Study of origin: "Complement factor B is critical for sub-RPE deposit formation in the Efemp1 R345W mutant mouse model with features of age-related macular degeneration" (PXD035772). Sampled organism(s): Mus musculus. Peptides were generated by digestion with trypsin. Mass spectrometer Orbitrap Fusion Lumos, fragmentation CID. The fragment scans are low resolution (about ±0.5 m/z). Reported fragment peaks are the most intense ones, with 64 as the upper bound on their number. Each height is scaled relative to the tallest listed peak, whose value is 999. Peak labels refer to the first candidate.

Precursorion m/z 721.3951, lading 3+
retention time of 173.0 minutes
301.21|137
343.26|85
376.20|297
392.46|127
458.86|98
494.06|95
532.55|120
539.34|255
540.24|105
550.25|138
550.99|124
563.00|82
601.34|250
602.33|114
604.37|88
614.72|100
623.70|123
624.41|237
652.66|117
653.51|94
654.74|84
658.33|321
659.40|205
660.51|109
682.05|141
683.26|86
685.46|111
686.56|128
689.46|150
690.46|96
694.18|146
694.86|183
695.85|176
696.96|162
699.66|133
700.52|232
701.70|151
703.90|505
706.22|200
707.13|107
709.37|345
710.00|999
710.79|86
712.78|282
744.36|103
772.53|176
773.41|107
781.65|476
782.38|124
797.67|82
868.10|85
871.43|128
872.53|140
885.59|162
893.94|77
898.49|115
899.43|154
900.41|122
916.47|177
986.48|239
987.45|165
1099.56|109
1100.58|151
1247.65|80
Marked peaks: 376.20 y1; 601.34 y3; 301.21 y3^2; 658.33 y4; 916.47 y7; 458.86 y7^2; 532.55 y8^2; 682.05 y11^2; 343.26 b1; 539.34 b3; 871.43 b7; 986.48 b8; 1099.56 b9; 550.25 b9^2; 623.70 b10^2; 781.65 b14^2; 893.94 b16^2; 898.49 y7-H2O; 899.43 y7-NH3; 540.24 b3+i; 602.33 y3+i; 987.45 b8+i
What it could be:
- [TMT6plex]-LPVGGFADLM[Oxidation]GSNGPQK[TMT6plex] [secure, 99%]
Molecular formula: C90[13C]8H158N22[15N]2O28S; Precursor mass error: +1.3 ppm; Explained intensity: 35%; Backbone bonds with an ion: 10 of 16; Protein: E3 ubiquitin-protein ligase Itchy (Itch, Q8C863); Location: 798-814; Taxon: Mus musculus; Measured neutral mass: 2161.163 Da